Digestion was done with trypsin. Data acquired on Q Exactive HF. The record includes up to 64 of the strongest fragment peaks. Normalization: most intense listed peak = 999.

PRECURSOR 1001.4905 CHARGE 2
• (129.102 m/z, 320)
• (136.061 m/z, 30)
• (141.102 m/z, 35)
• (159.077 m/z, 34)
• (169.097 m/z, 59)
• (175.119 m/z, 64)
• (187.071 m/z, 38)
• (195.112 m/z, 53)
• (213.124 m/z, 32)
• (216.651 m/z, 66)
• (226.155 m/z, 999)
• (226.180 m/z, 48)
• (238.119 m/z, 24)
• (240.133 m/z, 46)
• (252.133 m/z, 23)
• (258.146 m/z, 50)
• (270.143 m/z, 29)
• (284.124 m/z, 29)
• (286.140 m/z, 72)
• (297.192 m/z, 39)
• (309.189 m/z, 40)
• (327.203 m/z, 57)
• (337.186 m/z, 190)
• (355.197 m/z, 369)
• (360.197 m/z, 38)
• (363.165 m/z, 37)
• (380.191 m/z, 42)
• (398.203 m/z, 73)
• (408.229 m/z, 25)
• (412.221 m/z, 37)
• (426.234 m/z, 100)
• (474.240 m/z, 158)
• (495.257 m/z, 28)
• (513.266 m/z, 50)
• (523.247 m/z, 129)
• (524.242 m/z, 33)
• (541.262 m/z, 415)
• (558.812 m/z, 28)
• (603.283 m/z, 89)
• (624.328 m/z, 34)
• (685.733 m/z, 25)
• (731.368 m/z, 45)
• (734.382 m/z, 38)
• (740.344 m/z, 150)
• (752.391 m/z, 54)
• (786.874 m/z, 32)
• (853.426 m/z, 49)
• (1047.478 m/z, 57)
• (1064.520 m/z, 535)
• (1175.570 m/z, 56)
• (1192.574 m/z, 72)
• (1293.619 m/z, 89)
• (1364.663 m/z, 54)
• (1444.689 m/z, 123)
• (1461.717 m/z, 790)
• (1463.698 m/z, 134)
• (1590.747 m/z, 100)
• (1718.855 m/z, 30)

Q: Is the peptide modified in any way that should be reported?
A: No modification to report.

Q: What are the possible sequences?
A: DAPKEPATQPNLHENNAR
Est. probability: 99%

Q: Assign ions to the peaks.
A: 226.155 int. PK; 1461.717 y(13); 1064.520 y(9); 541.262 b(5); 355.197 int. PKE; 337.186 int. PKE-H2O; 474.240 y(4); 740.344 y(6); 523.247 b(5)-H2O; 1444.689 y(13)-NH3; 1590.747 y(14); 426.234 int. APKE; 1293.619 y(11); 603.283 y(5); 398.203 int. PATQ; 1192.574 y(10); 175.119 y(1); 169.097 int. AP; 1364.663 y(12); 258.146 int. KE; 513.266 a(5); 853.426 y(7); 240.133 int. KE-H2O; 731.368 y(13)(2+); 380.191 int. LHE; 297.192 int. APK; 187.071 b(2); 360.197 y(3); 412.221 b(4); 141.102 int. AP-CO; 159.077 a(2); 524.242 b(5)-NH3; 786.874 y(14)-H2O(2+); 1718.855 y(15); 270.143 int. PAT; 284.124 b(3); 495.257 int. PATQP; 252.133 int. PAT-H2O